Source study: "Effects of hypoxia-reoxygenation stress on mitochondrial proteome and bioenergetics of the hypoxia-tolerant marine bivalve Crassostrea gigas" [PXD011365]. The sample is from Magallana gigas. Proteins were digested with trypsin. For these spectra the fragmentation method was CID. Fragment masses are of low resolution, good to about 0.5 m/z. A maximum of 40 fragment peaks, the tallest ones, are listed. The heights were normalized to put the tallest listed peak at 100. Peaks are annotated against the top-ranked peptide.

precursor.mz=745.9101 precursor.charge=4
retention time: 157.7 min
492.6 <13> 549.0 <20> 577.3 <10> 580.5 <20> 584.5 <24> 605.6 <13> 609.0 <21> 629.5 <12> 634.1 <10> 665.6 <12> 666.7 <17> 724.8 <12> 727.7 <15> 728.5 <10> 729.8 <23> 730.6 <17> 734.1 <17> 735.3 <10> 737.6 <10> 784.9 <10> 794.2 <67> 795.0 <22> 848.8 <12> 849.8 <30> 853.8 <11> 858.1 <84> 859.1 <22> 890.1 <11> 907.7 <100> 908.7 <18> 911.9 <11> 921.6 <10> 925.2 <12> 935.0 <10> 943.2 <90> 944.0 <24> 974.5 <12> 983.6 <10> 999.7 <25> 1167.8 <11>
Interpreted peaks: 580.5 y10^2, 609.0 y11^2 +G, 665.6 y12^2 +L, 729.8 y13^2 +E, 794.2 y14^2 +Q, 858.1 y15^2 +Q, 907.7 y16^2 +V, 605.6 y16^3, 943.2 y17^2 +A, 999.7 y18^2 +I, 983.6 b8, 492.6 b8^2, 549.0 b9^2 +I, 1167.8 b10 +A, 584.5 b10^2, 634.1 b11^2 +V, 911.9 b16^2
Possible peptides:
* IQKLEEELIAVQQELGSLREDLGIEK | very likely
PTMs: none
Elemental formula: C130H222N34O45
Precursor error: -0.5 ppm
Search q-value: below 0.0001
Observed mass: 2979.611 Da
Stretches of unproven order: I1-L8, S17-K26